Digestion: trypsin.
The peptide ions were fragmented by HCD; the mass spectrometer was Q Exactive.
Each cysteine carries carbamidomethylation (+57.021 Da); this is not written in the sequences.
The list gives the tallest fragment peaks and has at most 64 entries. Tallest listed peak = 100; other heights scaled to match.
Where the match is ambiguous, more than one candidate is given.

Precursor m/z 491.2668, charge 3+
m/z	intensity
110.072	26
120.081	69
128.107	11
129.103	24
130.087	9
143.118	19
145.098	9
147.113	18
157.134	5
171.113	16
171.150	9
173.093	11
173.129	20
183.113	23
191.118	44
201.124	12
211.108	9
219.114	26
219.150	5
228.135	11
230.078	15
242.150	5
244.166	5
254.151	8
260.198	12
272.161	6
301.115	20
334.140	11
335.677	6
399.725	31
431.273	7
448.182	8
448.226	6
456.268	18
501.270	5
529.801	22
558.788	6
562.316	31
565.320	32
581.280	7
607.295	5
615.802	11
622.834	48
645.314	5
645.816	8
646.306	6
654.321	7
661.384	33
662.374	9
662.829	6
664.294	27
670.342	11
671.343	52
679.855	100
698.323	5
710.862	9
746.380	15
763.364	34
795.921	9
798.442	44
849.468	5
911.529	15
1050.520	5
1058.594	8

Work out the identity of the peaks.
  147.113 y1
  431.273 y3
  562.316 y4
  661.384 y5
  798.442 y6
  399.725 y6 2+
  911.529 y7
  456.268 y7 2+
  1058.594 y8
  529.801 y8 2+
  565.320 y9 2+
  622.834 y10 2+
  679.855 y11 2+
  228.135 b2
  129.103 y1-H2O
  130.087 y1-NH3
  671.343 y11-NH3 2+
  211.108 b2-NH3
  191.118 internal AF-CO
  219.114 internal AF
  230.078 internal ND
  301.115 internal NDA
  334.140 internal DAF
  448.182 internal NDAF
  110.072 imm(H)
  120.081 imm(F)

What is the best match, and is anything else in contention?
INDAFLHVMQRK (0.99)

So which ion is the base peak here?
m/z 679.855 is labelled y11 2+, which refers to the last 11 residues (NDAFLHVMQRK), charge 2+.

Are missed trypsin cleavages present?
1, located after R11.

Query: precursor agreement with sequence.
Since the calculated m/z is 491.2661, the error works out to +1.4 ppm.